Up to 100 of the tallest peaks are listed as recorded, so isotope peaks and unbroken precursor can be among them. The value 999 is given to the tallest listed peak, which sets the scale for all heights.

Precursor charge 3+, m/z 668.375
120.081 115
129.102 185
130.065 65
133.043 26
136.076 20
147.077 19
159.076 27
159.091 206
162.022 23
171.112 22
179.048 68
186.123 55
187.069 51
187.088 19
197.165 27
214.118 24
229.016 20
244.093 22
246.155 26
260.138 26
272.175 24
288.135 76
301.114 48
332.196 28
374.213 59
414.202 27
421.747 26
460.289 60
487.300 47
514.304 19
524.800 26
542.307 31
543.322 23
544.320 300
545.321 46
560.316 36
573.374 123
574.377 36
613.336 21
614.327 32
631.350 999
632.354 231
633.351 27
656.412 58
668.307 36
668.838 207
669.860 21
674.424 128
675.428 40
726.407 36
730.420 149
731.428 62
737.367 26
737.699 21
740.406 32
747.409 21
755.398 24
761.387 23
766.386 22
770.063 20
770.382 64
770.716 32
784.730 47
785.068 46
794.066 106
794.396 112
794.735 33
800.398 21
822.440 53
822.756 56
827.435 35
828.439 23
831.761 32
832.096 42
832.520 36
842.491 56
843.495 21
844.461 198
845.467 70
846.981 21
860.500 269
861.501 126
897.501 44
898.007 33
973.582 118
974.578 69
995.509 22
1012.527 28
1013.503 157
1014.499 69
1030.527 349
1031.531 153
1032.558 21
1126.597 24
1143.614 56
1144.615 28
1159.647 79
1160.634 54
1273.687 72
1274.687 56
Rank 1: KFALITWIGENVSGLQRA
Reliability: secure, 99%
PTMs: none | Monoisotopic mass: 2002.1000 Da | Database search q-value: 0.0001 | Species: Homo sapiens | Order taken from the database: K1-L4, G9-E10, R17-A18
Identified fragments: 120.08 -> Imm-F; 159.08 -> int. GE-CO; 159.09 -> Imm-W; 171.11 -> int. IG; 186.12 -> int. NV-CO; 187.07 -> int. GE; 214.12 -> int. NV; 244.09 -> int. EN; 246.16 -> y2; 260.14 -> int. TW-CO; 288.14 -> int. TW; 301.11 -> int. GEN; 332.20 -> int. FAL; 374.21 -> y3; 421.75 -> b7-H2O 2+; 460.29 -> b4; 487.30 -> y4; 514.30 -> int. LITW; 544.32 -> y5; 545.32 -> y5 13C; 573.37 -> b5; 574.38 -> b5 13C; 613.34 -> y6-H2O; 614.33 -> y6-NH3; 631.35 -> y6; 632.35 -> y6 13C; 633.35 -> y6 13C2; 656.41 -> b6-H2O; 674.42 -> b6; 675.43 -> b6 13C; 730.42 -> y7; 731.43 -> y7 13C; 827.44 -> y8-NH3; 828.44 -> y8-NH3 13C; 842.49 -> b7-H2O; 843.50 -> b7-H2O 13C; 844.46 -> y8; 845.47 -> y8 13C; 860.50 -> b7; 861.50 -> b7 13C; 973.58 -> b8; 974.58 -> b8 13C; 1012.53 -> y10-H2O; 1013.50 -> y10-NH3; 1014.50 -> y10-NH3 13C; 1030.53 -> y10; 1031.53 -> y10 13C; 1126.60 -> y11-NH3; 1143.61 -> y11; 1144.62 -> y11 13C; 1159.65 -> b10; 1273.69 -> b11; 1274.69 -> b11 13C

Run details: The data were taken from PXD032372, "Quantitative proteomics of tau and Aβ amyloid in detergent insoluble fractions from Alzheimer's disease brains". Source species: Homo sapiens. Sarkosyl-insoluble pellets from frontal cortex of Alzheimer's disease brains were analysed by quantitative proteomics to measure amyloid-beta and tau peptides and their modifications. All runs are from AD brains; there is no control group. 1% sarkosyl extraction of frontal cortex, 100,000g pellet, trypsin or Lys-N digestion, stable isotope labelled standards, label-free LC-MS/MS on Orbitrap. Sample conditions: material: frontal cortex; clinical group: Alzheimer's disease. The proteins were cleaved with Lys-N. How were the spectra acquired? On Orbitrap Eclipse, using HCD.